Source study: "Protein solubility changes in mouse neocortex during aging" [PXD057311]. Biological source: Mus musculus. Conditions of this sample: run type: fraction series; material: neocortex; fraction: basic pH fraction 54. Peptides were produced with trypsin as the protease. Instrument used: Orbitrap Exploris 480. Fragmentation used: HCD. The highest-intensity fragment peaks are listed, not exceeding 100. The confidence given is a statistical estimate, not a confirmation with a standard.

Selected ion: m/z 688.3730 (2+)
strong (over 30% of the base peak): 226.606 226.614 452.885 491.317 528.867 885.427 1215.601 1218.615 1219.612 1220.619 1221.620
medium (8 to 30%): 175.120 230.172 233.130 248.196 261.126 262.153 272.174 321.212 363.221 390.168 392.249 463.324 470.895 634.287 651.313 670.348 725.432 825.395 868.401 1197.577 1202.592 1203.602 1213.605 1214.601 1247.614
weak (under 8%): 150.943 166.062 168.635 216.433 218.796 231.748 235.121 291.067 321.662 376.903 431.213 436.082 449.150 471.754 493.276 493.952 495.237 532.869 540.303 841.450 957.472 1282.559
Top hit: (tmtpro)-SVPHPYESR, 99%
Formula: C55[13C]7H95N15[15N]2O18; Bond coverage: 6 of 8; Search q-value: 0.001; Protein match: Ataxin-1 (Atxn1, P54254); Residues: 327-335; Precursor neutral mass: 1374.731 Da
Assigned peaks: 175.120 [y(1)] | 262.153 [y(2)] | 651.313 [y(5)] | 885.427 [y(7)] | 392.249 [b(1)] | 491.317 [b(2)] | 725.432 [b(4)] | 363.221 [b(4)²⁺] | 493.276 [b(6)²⁺] | 634.287 [y(5)-NH3] | 868.401 [y(7)-NH3] | 463.324 [a(2)] | 390.168 [internal-PYE] | 495.237 [internal-PHPY]